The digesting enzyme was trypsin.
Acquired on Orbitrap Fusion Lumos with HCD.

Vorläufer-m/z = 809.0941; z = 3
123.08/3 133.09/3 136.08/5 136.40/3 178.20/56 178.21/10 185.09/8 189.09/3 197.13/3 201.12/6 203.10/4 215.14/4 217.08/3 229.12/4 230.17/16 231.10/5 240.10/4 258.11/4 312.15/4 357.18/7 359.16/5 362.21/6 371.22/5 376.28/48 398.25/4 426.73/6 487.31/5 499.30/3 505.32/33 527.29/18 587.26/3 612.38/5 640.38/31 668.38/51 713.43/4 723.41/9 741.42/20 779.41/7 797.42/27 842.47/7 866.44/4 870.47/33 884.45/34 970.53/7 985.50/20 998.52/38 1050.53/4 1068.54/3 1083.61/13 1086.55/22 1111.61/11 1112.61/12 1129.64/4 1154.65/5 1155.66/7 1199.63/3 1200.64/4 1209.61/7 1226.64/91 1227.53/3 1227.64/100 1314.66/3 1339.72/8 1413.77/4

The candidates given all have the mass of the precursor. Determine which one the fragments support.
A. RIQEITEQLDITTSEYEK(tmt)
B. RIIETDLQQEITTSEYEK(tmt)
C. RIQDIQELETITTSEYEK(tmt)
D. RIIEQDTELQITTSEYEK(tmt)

Choice A, RIQEITEQLDITTSEYEK(tmt).

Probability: 0.99
Fragment ions: 376.28 (y1 +K(tmt)), 505.32 (y2 +E), 668.38 (y3 +Y), 797.42 (y4 +E), 884.45 (y5 +S), 985.50 (y6 +T), 1086.55 (y7 +T), 1199.63 (y8 +I), 1314.66 (y9 +D), 398.25 (b3 +RIQ), 527.29 (b4 +E), 640.38 (b5 +I), 741.42 (b6 +T), 371.22 (b6++), 870.47 (b7 +E), 998.52 (b8 +Q), 1111.61 (b9 +L), 1226.64 (b10 +D), 1339.72 (b11 +I), 487.31 (y2-H2O), 779.41 (y4-H2O), 866.44 (y5-H2O), 1068.54 (y7-H2O), 723.41 (b6-H2O), 362.21 (b6-H2O++), 426.73 (b7-H2O++), 1209.61 (b10-NH3), 499.30 (a4), 612.38 (a5), 713.43 (a6), 842.47 (a7), 970.53 (a8), 1083.61 (a9), 185.09 (internal TT-H2O), 189.09 (internal TS), 197.13 (internal IT-H2O), 201.12 (internal LD-CO), 203.10 (internal TT), 215.14 (internal IT), 217.08 (internal SE), 229.12 (internal LD), 231.10 (internal TE), 240.10 (internal QE-H2O), 258.11 (internal QE), 357.18 (internal QLD), 359.16 (internal TEQ), 136.08 (immonium Y), 230.17 (intact tag), 1112.61 (b9 M+1), 1200.64 (y8 M+1), 1227.64 (b10 M+1)